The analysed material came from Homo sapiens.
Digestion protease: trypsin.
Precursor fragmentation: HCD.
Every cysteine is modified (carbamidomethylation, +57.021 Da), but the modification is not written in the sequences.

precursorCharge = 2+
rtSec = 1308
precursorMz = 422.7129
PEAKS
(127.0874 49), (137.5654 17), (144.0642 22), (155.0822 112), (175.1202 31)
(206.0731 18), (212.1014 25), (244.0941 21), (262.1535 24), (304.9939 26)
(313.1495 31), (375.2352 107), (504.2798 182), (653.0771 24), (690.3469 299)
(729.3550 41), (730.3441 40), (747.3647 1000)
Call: PGGEELSR 99%
Elemental formula: C34H57N11O14; Matched intensity: 93%; Bonds covered: 7 of 7; Residues the ladder does not order: none
Peak annotations: 175.1202 y1, 262.1535 y2, 375.2352 y3, 504.2798 y4, 690.3469 y6, 747.3647 y7, 155.0822 b2, 212.1014 b3, 729.3550 y7-18, 730.3441 y7-17, 127.0874 a2, 244.0941 internal GGE